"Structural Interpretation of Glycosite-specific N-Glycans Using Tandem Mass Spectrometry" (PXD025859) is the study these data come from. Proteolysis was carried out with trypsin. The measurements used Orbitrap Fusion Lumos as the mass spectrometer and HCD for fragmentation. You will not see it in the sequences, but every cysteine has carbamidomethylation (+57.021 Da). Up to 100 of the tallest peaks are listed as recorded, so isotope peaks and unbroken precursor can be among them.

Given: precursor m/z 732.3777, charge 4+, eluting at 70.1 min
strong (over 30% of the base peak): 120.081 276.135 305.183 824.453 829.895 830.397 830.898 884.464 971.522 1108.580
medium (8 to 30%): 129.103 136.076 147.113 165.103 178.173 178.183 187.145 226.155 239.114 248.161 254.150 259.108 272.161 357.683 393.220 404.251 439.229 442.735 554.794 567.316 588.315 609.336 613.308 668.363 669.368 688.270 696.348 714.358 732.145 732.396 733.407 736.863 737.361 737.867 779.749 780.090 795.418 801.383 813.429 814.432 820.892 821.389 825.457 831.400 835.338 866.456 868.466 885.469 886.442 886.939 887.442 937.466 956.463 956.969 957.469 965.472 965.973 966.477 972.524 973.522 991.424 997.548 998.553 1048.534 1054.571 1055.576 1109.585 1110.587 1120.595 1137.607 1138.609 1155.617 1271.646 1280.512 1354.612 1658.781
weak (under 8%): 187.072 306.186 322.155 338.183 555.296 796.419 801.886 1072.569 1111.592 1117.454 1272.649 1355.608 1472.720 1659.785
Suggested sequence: FQVTHTVALGTIGESNYHFGVTYVGTK
Probability correct: 99%
Precursor error: +5.3 ppm; Backbone bonds with an ion: 21 of 26; Species: Mus musculus
Matched peaks: 120.081 = immonium F; 129.103 = y1-H2O+; 136.076 = immonium Y; 147.113 = y1+; 187.072 = int(GE); 239.114 = int(TH); 248.161 = y2+; 254.150 = int(TVA-H2O); 259.108 = b2-NH3+; 272.161 = int(TVA); 276.135 = b2+; 305.183 = y3+; 306.186 = y3+ 13C; 338.183 = int(VTH); 357.683 = b6++; 404.251 = y4+; 439.229 = int(VTHT); 442.735 = b8++; 554.794 = y10++; 555.296 = y10++ 13C; 567.316 = y5+; 613.308 = b5+; 668.363 = y6+; 669.368 = y6+ 13C; 696.348 = b6-H2O+; 714.358 = b6+; 736.863 = y13++; 737.361 = y13++ 13C; 737.867 = y13++ 13C2; 795.418 = b7-H2O+; 796.419 = b7-H2O+ 13C; 801.383 = y14++; 801.886 = y14++ 13C; 813.429 = b7+; 814.432 = b7+ 13C; 820.892 = y15-H2O++; 821.389 = y15-H2O++ 13C; 824.453 = y8+; 825.457 = y8+ 13C; 829.895 = y15++; 830.397 = y15++ 13C; 830.898 = y15++ 13C2; 831.400 = y15++ 13C3; 866.456 = b8-H2O+; 884.464 = b8+; 885.469 = b8+ 13C; 886.442 = y16++; 886.939 = y16++ 13C; 887.442 = y16++ 13C2; 956.463 = y18-H2O++; 956.969 = y18-H2O++ 13C; 957.469 = y18-H2O++ 13C2; 965.472 = y18++; 965.973 = y18++ 13C; 966.477 = y18++ 13C2; 971.522 = y9+; 972.524 = y9+ 13C; 973.522 = y9+ 13C2; 997.548 = b9+; 998.553 = b9+ 13C; 1048.534 = y20-H2O++; 1054.571 = b10+; 1055.576 = b10+ 13C; 1108.580 = y10+; 1109.585 = y10+ 13C; 1110.587 = y10+ 13C2; 1111.592 = y10+ 13C3; 1137.607 = b11-H2O+; 1138.609 = b11-H2O+ 13C; 1155.617 = b11+; 1271.646 = y11+; 1272.649 = y11+ 13C; 1472.720 = y13+; 1658.781 = y15+; 1659.785 = y15+ 13C